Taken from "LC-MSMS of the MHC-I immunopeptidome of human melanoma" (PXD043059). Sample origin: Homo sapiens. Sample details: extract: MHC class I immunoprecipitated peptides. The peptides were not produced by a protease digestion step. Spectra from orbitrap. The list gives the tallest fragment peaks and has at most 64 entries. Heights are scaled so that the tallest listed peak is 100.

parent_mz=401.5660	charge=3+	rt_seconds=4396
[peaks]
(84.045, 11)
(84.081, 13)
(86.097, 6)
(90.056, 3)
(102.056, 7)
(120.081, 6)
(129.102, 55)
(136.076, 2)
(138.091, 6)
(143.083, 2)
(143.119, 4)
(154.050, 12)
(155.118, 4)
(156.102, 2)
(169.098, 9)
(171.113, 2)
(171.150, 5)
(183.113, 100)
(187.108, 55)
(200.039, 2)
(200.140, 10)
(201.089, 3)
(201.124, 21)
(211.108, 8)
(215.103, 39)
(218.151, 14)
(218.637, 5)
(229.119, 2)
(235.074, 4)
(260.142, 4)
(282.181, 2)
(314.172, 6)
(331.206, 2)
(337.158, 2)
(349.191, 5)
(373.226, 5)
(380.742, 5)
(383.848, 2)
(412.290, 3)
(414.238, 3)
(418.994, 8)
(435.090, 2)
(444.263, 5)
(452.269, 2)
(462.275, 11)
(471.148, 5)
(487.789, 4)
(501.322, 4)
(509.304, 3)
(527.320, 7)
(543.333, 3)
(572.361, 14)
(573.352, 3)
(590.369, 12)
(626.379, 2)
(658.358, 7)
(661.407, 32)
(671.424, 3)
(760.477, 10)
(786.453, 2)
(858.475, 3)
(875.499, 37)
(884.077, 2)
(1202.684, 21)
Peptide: EVVDVAKLMKA, probability 0.99
Chemical formula: C53H95N13O16S
Precursor error: +1.8 ppm
Explained intensity: 40%
Cleavages seen: 9 of 10
Species: Homo sapiens
Order not fixed by the main ion series: E1-V2
What each peak is:
y1	90.056
y2	218.151
y3	349.191
y4	462.275
y5	590.369
y6	661.407
y6++	331.206
y7	760.477
y7++	380.742
y8	875.499
y9++	487.789
b2	229.119
y2-H2O	200.140
y4-H2O	444.263
y8-NH3	858.475
b2-H2O	211.108
a1	102.056
a2	201.124
precursor	1202.684
internal-VVD	314.172
internal-KLM	373.226
internal-VAKL	412.290
internal-DVAK	414.238
internal-KLMK	501.322
E-H2O immonium	84.045
K-NH3 immonium	84.081
L/I immonium	86.097